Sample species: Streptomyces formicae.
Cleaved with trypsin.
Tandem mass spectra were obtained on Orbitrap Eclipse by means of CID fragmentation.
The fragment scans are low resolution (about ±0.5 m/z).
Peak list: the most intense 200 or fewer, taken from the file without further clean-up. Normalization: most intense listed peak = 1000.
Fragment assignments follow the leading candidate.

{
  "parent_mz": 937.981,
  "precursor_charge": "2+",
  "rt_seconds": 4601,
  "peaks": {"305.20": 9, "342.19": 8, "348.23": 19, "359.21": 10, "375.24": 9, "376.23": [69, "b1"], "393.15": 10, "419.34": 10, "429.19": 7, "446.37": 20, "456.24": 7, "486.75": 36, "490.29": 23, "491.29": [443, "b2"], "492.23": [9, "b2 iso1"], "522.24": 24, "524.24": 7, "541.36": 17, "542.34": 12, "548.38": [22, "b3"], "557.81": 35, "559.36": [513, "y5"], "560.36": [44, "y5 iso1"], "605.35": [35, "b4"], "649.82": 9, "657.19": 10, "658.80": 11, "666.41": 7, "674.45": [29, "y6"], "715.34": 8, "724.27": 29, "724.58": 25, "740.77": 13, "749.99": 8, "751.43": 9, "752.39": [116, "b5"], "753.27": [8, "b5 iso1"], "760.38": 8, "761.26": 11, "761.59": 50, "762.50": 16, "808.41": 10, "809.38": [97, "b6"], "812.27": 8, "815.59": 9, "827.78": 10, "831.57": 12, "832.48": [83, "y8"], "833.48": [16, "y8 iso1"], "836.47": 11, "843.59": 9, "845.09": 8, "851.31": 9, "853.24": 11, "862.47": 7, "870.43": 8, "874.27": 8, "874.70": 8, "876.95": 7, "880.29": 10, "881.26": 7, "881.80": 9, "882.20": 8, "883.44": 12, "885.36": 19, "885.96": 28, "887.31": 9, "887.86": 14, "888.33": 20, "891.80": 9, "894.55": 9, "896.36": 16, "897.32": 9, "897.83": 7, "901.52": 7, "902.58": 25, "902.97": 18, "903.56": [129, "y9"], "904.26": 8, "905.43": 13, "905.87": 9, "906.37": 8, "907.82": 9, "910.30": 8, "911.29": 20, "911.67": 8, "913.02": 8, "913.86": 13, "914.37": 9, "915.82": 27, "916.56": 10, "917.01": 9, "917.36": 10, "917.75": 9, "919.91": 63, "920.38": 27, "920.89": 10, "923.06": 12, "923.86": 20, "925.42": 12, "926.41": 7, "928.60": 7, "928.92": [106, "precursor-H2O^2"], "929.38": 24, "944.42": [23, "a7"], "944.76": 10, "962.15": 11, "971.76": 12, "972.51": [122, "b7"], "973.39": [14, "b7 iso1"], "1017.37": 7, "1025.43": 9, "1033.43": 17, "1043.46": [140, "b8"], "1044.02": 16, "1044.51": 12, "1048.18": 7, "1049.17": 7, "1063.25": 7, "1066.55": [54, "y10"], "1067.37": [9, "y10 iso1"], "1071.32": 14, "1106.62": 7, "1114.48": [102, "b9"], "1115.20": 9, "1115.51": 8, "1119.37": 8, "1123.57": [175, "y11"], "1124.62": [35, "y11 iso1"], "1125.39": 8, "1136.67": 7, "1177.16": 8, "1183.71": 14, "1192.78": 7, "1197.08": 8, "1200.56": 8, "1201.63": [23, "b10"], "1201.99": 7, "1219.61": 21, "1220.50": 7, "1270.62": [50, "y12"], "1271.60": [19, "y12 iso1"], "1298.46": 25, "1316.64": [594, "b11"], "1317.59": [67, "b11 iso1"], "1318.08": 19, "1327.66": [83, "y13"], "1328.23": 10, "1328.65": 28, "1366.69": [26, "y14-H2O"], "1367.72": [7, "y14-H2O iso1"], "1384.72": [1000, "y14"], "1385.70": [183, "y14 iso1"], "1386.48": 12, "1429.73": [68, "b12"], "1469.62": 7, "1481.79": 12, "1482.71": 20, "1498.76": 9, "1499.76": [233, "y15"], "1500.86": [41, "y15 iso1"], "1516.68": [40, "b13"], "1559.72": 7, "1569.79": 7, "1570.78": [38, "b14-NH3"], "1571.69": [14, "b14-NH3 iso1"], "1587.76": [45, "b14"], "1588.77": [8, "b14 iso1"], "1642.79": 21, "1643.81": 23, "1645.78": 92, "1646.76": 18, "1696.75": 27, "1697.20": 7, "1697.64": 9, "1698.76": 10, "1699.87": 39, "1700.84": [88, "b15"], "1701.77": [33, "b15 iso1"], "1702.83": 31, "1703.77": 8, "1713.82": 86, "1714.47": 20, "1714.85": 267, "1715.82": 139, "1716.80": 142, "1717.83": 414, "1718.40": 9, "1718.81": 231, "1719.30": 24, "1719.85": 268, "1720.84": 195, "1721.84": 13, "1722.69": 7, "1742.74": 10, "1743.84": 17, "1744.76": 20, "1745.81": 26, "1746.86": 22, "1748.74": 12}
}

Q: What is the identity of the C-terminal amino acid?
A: Arginine (R).

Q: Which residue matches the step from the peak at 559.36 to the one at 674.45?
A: Measured gap 115.09 versus residue mass 115.03: a match to aspartate (D).

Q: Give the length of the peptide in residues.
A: Length: 16 residues.

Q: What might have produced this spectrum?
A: (+304.21)-ADGGFGYAASDLSAIR (prob. 0.99)